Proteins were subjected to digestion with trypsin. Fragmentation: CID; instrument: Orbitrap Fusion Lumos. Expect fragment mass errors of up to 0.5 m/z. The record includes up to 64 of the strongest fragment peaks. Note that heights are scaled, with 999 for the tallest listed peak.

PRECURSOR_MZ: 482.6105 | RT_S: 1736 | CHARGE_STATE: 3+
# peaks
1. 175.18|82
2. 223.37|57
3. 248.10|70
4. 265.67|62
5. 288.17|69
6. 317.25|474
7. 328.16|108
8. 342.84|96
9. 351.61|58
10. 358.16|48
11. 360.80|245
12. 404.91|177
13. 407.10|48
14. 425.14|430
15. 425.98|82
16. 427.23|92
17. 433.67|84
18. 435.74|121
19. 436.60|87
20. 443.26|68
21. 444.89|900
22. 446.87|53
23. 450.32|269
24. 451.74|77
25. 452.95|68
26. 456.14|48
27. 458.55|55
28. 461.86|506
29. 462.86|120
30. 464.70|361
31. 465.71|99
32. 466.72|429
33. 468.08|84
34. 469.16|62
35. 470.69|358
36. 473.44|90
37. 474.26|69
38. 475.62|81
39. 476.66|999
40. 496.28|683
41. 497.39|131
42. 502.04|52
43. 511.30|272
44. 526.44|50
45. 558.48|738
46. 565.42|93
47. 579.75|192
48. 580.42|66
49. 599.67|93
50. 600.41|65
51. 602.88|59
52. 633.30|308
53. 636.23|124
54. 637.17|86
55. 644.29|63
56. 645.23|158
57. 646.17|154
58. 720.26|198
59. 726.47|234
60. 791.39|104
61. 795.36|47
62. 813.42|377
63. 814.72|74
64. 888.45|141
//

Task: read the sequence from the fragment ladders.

The neutral mass of the precursor (m/z 482.6105, 3+) is 1444.810 Da.

y ladder (C-terminus first), start = water + proton (19.018):
y1 175.18: +156.16 = R
y2 288.17: +112.99 = L/I
y3 425.14: +136.97 = H
y4 496.28: +71.14 = A
y5 633.30: +137.02 = H
y6 720.26: +86.96 = S
y7 791.39: +71.13 = A
y8 888.45: +97.06 = P
Taking the last y ion from MH+ leaves 557.37 = a stretch of undetermined residues

b-ion series, N-terminus onward, starting at 1.007 (a proton):
b1 358.16: +357.15 = Q with the terminal +229.16
b3 558.48: +200.32 = a gap that may be A + E, or L/I + S, or T + V (this step gives no order)
b5 726.47: +167.99 = a gap that may be A + P (this step gives no order)
b6 813.42: +86.95 = S

Together the steps give [+229.1629]-Q[gap 200.32]PASHAHLR, with each open stretch written as its mass. I and L are not distinguished.

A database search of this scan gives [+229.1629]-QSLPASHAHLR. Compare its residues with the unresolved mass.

200.32: SL, 200.116 by calculation
Total: 1444.810 Da calculated, 1444.810 Da from the precursor.

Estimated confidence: 99%
Peak assignments:
* 175.18 = y1+
* 288.17 = y2+
* 317.25 = y5++
* 358.16 = b1+
* 360.80 = y6++
* 425.14 = y3+
* 425.98 = y3+ iso1
* 427.23 = b2-H2O+
* 444.89 = y8++
* 466.72 = b7-H2O++
* 475.62 = b7++
* 476.66 = p-H2O+++
* 496.28 = y4+
* 497.39 = y4+ iso1
* 511.30 = b8++
* 558.48 = b3+
* 579.75 = b9++
* 633.30 = y5+
* 636.23 = b10++
* 720.26 = y6+
* 726.47 = b5+
* 791.39 = y7+
* 795.36 = b6-H2O+
* 813.42 = b6+
* 888.45 = y8+